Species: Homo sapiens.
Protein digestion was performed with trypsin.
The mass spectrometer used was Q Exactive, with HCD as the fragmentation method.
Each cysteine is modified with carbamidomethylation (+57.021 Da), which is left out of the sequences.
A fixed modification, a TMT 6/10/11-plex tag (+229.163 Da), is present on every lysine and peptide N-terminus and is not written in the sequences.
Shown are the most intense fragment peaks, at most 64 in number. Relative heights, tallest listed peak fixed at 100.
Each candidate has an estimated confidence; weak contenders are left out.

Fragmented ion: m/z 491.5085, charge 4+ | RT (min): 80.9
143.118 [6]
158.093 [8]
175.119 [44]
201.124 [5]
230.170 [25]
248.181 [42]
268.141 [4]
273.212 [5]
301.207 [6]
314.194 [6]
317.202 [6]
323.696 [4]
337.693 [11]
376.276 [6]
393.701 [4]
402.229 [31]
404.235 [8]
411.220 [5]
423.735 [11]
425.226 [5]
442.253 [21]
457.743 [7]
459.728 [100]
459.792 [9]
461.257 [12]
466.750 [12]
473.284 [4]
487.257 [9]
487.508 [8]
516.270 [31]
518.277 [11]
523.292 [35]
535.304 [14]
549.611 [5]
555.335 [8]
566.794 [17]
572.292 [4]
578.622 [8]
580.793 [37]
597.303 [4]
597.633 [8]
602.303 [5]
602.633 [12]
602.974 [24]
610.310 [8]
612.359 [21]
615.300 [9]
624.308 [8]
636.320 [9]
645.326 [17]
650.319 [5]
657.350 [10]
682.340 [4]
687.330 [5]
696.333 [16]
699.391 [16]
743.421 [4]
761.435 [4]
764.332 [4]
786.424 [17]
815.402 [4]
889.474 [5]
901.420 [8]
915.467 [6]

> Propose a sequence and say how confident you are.
SSGGREDLESSGLQRR [0.99]

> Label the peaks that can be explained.
y1-NH3 at 158.093, y1 at 175.119, intact tag at 230.170, y2-NH3 at 314.194, b1 at 317.202, b5^2+ at 337.693, b6-NH3^2+ at 393.701, y7^2+ at 402.229, b2 at 404.235, y3-NH3 at 442.253, y8-H2O^2+ at 457.743, b7^2+ at 459.728, b3 at 461.257, y8^2+ at 466.750, parent-NH3^4+ at 487.257, parent-NH3^4+ M+1 at 487.508, b8^2+ at 516.270, b4 at 518.277, y9^2+ at 523.292, y15^3+ at 549.611, y4-NH3 at 555.335, y10-NH3^2+ at 572.292, b9^2+ at 580.793, y5-NH3 at 612.359, b10-H2O^2+ at 615.300, b10^2+ at 624.308, y11-H2O^2+ at 636.320, y11^2+ at 645.326, b5-NH3 at 657.350, b12-H2O^2+ at 687.330, b12^2+ at 696.333, y6-NH3 at 699.391, y7-NH3 at 786.424, y15-NH3^2+ at 815.402, b7-NH3 at 901.420, y8-NH3 at 915.467

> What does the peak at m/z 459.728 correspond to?
m/z: 459.728 | Ion: b7^2+ | Description: the first 7 residues (SSGGRED), charge 2+

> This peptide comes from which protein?
Jupiter microtubule associated homolog 1 (JPT1, Q9UK76), residues 70 to 85.

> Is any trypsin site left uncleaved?
The missed-cleavage count is 2, with no cut after R5 and R15.